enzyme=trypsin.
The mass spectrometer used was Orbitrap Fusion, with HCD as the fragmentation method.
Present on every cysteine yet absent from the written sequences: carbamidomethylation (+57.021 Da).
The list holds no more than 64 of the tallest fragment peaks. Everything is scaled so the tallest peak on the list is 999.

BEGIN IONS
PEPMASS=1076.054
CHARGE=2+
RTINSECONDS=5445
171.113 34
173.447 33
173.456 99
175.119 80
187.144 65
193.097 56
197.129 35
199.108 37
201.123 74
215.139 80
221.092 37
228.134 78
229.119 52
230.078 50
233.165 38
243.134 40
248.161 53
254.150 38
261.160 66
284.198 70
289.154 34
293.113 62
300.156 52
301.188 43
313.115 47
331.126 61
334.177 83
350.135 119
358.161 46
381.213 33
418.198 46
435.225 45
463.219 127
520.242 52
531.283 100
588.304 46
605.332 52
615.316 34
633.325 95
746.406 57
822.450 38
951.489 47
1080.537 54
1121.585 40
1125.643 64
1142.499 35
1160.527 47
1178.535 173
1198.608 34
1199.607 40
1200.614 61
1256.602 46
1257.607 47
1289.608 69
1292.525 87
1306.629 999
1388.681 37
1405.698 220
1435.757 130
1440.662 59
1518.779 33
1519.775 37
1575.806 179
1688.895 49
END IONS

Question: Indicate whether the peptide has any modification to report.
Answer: No, none.

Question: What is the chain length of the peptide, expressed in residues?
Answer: A total of 18 residues.

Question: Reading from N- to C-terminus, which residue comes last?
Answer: Lysine [K].

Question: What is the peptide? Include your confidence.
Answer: LGYELGLVPEEEYQRVEK
Match confidence: 0.99
Other possibilities: none

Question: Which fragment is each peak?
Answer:
- b2, 171.113
- int GY-CO, 193.097
- int VP, 197.129
- int VE-CO, 201.123
- int EL-CO, 215.139
- int GY, 221.092
- int VE, 229.119
- int EL, 243.134
- int LGL, 284.198
- int YE, 293.113
- int ELG, 300.156
- b3, 334.177
- int GYE, 350.135
- a4, 435.225
- b4, 463.219
- a6, 605.332
- b6-H2O, 615.316
- b6, 633.325
- b7, 746.406
- y6, 822.450
- y7, 951.489
- y8, 1080.537
- b11, 1200.614
- y10-NH3, 1289.608
- y10, 1306.629
- y11-NH3, 1388.681
- y11, 1405.698
- y12, 1518.779
- y12 M+1, 1519.775
- y13, 1575.806
- y14, 1688.895

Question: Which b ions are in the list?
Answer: b2, b3, b4, b6, b7 and b11.

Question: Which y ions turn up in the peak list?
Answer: y6, y7, y8, y10, y11, y12, y13 and y14.

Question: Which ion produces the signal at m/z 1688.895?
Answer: Peak m/z 1688.895 -> y14: the last 14 residues (LGLVPEEEYQRVEK), charge 1+.